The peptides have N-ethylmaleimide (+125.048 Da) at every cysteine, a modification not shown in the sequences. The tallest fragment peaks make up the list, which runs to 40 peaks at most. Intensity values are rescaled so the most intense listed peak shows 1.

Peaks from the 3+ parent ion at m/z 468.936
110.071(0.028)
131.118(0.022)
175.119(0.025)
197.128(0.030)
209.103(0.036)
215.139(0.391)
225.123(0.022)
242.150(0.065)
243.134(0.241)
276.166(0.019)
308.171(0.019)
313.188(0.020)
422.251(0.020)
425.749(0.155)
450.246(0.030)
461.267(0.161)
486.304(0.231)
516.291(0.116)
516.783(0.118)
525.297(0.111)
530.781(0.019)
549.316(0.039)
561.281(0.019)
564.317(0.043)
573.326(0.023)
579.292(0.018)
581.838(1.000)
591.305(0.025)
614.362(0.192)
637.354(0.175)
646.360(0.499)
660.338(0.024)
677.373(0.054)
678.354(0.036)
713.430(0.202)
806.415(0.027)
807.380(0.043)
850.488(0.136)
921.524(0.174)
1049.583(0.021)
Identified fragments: 175.119 y1 +R | 276.166 y2 +T | 486.304 y4 +PI | 614.362 y5 +Q | 713.430 y6 +V | 850.488 y7 +H | 425.749 y7^2 | 921.524 y8 +A | 461.267 y8^2 | 1049.583 y9 +Q | 525.297 y9^2 | 581.838 y10^2 +L | 646.360 y11^2 +E | 243.134 b2 +LE | 516.291 y9-H2O^2 | 516.783 y9-NH3^2 | 573.326 y10-NH3^2 | 637.354 y11-H2O^2 | 225.123 b2-H2O | 215.139 a2 | 209.103 int AH | 242.150 int LQ | 308.171 int AHV | 313.188 int LQA | 450.246 int LQAH | 110.071 imm H
Best match: LELQAHVQPITR (99%)
Modified residues: none | Formula: C62H105N19O18 | Calculated monoisotopic mass: 1403.7885 Da | Explained intensity: 91% | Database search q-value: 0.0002 | Order not fixed by the main ion series: P9-I10

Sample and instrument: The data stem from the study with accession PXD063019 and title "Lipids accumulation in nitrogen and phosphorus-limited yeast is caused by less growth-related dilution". The study's record names Yarrowia lipolytica and Rhodotorula toruloides. The sample: strain: IFO0880; material: cells; method: label-free data-dependent acquisition, Orbitrap Fusion Lumos. Peptides were generated by digestion with trypsin. Peptides were fragmented with HCD.